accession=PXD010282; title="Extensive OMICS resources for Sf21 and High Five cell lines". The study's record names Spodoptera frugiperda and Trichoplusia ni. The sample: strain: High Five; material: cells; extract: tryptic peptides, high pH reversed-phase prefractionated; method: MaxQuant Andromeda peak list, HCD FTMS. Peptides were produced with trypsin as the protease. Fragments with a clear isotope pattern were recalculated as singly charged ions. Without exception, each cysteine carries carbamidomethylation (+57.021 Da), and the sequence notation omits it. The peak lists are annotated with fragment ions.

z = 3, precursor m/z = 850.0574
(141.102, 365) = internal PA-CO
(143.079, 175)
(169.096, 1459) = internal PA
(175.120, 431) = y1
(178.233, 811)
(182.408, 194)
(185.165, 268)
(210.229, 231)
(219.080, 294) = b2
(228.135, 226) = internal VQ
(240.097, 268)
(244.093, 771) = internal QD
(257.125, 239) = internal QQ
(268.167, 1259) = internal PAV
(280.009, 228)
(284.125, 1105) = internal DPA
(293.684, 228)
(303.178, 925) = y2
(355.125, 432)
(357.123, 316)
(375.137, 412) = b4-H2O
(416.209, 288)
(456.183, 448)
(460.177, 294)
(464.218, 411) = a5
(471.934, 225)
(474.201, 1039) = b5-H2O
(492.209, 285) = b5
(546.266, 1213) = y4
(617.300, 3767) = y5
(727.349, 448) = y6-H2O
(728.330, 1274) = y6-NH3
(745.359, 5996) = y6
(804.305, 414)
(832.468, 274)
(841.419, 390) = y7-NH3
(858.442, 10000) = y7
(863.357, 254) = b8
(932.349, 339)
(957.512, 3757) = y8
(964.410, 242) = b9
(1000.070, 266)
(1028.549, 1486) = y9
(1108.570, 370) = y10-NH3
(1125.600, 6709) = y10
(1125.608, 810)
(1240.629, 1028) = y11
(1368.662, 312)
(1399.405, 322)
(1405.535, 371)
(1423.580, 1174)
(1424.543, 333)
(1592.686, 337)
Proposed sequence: MSSSVQQDTSEQDPAVIQANEQR - almost certain
Modifications: none
Calculated monoisotopic mass: 2547.1507 Da
Precursor mass error: -0.1 ppm
Share of listed intensity explained: 83%
Bond coverage: 14 of 22
Protein match: Structural maintenance of chromosomes protein (LOC113499145, A0A7E5W3U5)
Residues: 752-774
Residues the ladder does not order: M1-S2, S3-V5, Q6-D8, S10-Q12, N20-E21